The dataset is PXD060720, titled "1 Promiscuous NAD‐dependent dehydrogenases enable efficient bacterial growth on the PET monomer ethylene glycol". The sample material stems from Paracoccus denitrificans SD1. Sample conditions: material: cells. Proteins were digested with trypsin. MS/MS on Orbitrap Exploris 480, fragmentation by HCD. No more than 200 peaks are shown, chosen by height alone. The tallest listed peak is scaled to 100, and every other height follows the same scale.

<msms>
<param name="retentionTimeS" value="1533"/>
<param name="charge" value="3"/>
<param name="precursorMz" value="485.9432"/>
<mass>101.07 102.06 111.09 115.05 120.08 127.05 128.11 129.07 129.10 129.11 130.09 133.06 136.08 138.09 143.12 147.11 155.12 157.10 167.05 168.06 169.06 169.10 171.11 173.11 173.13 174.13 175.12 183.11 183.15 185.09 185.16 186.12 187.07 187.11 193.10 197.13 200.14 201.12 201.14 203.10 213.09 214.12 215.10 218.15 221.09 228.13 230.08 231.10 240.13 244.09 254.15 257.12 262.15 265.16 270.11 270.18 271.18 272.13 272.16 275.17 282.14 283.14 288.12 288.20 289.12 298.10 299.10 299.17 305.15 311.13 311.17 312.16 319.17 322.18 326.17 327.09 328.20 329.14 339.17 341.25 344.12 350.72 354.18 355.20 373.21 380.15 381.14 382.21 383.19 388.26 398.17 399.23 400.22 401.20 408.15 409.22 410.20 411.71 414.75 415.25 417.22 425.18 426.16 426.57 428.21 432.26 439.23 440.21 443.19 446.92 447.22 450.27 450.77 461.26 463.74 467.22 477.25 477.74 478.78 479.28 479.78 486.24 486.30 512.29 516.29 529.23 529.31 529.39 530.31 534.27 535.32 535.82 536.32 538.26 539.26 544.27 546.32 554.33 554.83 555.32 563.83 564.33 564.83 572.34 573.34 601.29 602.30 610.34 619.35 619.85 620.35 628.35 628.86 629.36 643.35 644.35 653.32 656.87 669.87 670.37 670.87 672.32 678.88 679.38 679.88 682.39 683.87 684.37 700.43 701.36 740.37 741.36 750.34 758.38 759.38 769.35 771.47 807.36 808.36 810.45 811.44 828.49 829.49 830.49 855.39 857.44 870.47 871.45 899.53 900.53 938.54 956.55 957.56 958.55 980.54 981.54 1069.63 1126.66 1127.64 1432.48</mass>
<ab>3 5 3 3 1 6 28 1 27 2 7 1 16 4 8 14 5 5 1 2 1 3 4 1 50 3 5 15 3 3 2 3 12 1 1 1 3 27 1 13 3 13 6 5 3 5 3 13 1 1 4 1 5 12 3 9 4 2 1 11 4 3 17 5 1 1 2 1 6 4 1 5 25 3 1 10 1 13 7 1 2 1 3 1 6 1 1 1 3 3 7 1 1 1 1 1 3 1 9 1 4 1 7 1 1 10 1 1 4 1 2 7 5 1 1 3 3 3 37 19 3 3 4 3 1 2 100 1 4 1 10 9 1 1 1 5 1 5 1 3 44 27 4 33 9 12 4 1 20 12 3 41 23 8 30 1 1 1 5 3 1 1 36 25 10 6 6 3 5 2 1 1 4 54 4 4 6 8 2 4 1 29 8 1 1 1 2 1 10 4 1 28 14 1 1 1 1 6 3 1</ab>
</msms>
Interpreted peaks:
147.11 → y1 +K
218.15 → y2 +A
275.17 → y3 +G
138.09 → y3++
388.26 → y4 +I
572.34 → y6 +PS
700.43 → y7 +K
350.72 → y7++
771.47 → y8 +A
828.49 → y9 +G
414.75 → y9++
899.53 → y10 +A
450.27 → y10++
956.55 → y11 +G
478.78 → y11++
1069.63 → y12 +L
535.32 → y12++
1126.66 → y13 +G
563.83 → y13++
628.35 → y14++ +E
678.88 → y15++ +T
201.12 → b2 +VT
129.10 → y1-H2O
130.09 → y1-NH3
200.14 → y2-H2O
554.33 → y6-H2O
938.54 → y11-H2O
619.35 → y14-H2O++
669.87 → y15-H2O++
183.11 → b2-H2O
312.16 → b3-H2O
173.13 → a2
101.07 → int. GA-CO
129.07 → int. GA
143.12 → int. GL-CO
157.10 → int. PS-CO
169.06 → int. EG-H2O
171.11 → int. GL
185.09 → int. PS
187.07 → int. EG
203.10 → int. TE-CO
213.09 → int. TE-H2O
228.13 → int. GLG
231.10 → int. TE
257.12 → int. GAGA
270.11 → int. TEG-H2O
288.12 → int. TEG
299.17 → int. GLGA
328.20 → int. AGAK
355.20 → int. PSIG
401.20 → int. TEGL
102.06 → immonium E
174.13 → a2 isotope
201.14 → y2-H2O isotope
289.12 → int. TEG isotope
415.25 → y9++ isotope
450.77 → y10++ isotope
479.28 → y11++ isotope
479.78 → y11++ 2nd isotope
535.82 → y12++ isotope
536.32 → y12++ 2nd isotope
564.33 → y13++ isotope
564.83 → y13++ 2nd isotope
573.34 → y6 isotope
619.85 → y14-H2O++ isotope
620.35 → y14-H2O++ 2nd isotope
628.86 → y14++ isotope
629.36 → y14++ 2nd isotope
670.37 → y15-H2O++ isotope
670.87 → y15-H2O++ 2nd isotope
679.38 → y15++ isotope
679.88 → y15++ 2nd isotope
829.49 → y9 isotope
830.49 → y9 2nd isotope
957.56 → y11 isotope
958.55 → y11 2nd isotope
ID: VTEGLGAGAKPSIGAK
Confidence: 99%
Also possible: none
Share of listed intensity explained: 57%
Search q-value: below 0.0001
Organism: Paracoccus denitrificans
Measured neutral mass: 1454.808 Da
Another precursor seems to contribute: GGVDNPLGSR, charge 2, m/z 486.25; its peaks: b2 115.05, y1 175.12, b3 214.12, y2 262.15, y3 319.17, b4 329.14, y4 432.26, b5 443.19, y5 529.31, y6 643.35, y7 758.38, y8 857.44